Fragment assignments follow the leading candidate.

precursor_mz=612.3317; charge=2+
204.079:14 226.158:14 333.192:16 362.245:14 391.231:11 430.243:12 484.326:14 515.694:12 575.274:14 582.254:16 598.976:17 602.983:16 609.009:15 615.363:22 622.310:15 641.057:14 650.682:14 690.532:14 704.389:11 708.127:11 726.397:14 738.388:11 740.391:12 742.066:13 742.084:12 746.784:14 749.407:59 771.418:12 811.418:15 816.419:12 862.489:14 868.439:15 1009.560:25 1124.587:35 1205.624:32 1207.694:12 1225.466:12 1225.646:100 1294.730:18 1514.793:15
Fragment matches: [(333.192, "y2"), (430.243, "y3"), (749.407, "y5"), (862.489, "y6"), (1009.560, "y7"), (1124.587, "y8")]
Best match: VDFIYRPWK
Conf.: 99%
Chemical formula: C61H86N14O13
Calculated monoisotopic mass: 1222.6499 Da
Matched intensity: 22%
Source protein: CCR4-NOT transcription complex subunit 1 (Cnot1, Q6ZQ08)
Residues: 392-400
Neutral mass: 1222.649 Da
Order not fixed by the main ion series: Y5-R6, W8-K9

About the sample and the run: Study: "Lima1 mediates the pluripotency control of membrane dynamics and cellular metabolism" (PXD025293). The sample was prepared from Mus musculus. Sample details: treatment: proximity-dependent biotinylation of Lima1 interactors; extract: anti-biotin antibody enrichment of biotinylated peptides. Protein digestion was performed with trypsin. Tandem mass spectra were obtained on timsTOF Pro. Charge deconvolution was applied to those fragments whose charge was readable.